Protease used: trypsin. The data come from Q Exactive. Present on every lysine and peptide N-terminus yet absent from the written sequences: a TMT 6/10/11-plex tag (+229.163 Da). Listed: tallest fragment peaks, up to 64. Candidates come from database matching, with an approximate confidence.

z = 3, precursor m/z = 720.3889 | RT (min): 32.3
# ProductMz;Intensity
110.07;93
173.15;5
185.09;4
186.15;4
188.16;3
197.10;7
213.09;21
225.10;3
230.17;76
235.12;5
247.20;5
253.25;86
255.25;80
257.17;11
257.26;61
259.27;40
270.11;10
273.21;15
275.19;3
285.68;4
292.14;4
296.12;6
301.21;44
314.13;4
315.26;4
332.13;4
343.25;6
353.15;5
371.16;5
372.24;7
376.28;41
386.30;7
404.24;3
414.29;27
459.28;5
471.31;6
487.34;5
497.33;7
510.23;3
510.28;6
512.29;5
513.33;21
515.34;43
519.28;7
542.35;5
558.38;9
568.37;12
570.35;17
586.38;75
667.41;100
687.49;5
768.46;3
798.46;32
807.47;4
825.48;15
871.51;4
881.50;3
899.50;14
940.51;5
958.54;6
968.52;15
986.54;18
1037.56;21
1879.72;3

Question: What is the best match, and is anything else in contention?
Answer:
#1 ALTAPDTSHPNGTPGHK (confidence 99%)

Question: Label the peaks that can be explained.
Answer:
y1 376.28
y2 513.33
y2++ 257.17
y3 570.35
y3++ 285.68
y4 667.41
y5 768.46
y6 825.48
b1 301.21
b2 414.29
b3 515.34
b4 586.38
b6 798.46
b7 899.50
b8 986.54
y6-H2O 807.47
y6-H2O++ 404.24
y8-NH3++ 510.28
b3-H2O 497.33
b4-H2O 568.37
b7-H2O 881.50
b8-H2O 968.52
a1 273.21
a2 386.30
a3 487.34
a4 558.38
a7 871.51
a8 958.54
int PD-CO 185.09
int SH-CO 197.10
int PD 213.09
int SH 225.10
int HP 235.12
int PGH 292.14
int PDT-H2O 296.12
int PDT 314.13
immonium H 110.07
whole tag 230.17

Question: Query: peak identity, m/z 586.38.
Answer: Peak at m/z 586.38, assigned b4: the first 4 residues (ALTA), charge 1+.